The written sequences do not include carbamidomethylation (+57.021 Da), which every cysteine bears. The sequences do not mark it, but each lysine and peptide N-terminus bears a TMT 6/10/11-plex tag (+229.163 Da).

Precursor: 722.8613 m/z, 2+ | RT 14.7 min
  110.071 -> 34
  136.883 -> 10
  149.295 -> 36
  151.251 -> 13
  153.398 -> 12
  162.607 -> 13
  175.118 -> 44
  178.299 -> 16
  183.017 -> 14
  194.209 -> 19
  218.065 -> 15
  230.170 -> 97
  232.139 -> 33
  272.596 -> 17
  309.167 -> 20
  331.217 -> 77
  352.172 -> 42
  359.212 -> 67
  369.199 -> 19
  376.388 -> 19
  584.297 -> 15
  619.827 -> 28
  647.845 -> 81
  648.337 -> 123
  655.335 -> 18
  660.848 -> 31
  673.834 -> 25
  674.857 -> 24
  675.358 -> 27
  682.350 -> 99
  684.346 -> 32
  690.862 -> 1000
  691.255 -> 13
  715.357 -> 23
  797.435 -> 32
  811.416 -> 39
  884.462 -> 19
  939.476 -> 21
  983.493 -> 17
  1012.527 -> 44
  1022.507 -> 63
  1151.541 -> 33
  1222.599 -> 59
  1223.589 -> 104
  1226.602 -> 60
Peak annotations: 175.118 y1 +R | 232.139 y2 +G | 369.199 y3 +H | 584.297 y5 +SQ | 811.416 y7 +NL | 939.476 y8 +Q | 359.212 b1 +E | 352.172 y3-NH3 | 1022.507 y9-CH4SO | 684.346 b4-CH4SO | 797.435 b5-CH4SO | 884.462 b6-CH4SO | 1012.527 b7-CH4SO | 331.217 a1 | 690.862 prec-CH4SO²⁺ | 110.071 immonium H | 230.170 whole tag
Likeliest peptide: EM[+15.9949]QNLSQHGR
Assignment confidence: fairly high
Chemical formula: C55[13C]4H98N19[15N]O20S; Precursor error: -0.8 ppm; Cleavages seen: 7 of 9

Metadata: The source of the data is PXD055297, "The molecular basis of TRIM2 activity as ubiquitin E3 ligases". Species listed for the study: Homo sapiens and Mus musculus. Protein digestion was performed with trypsin. These are HCD spectra.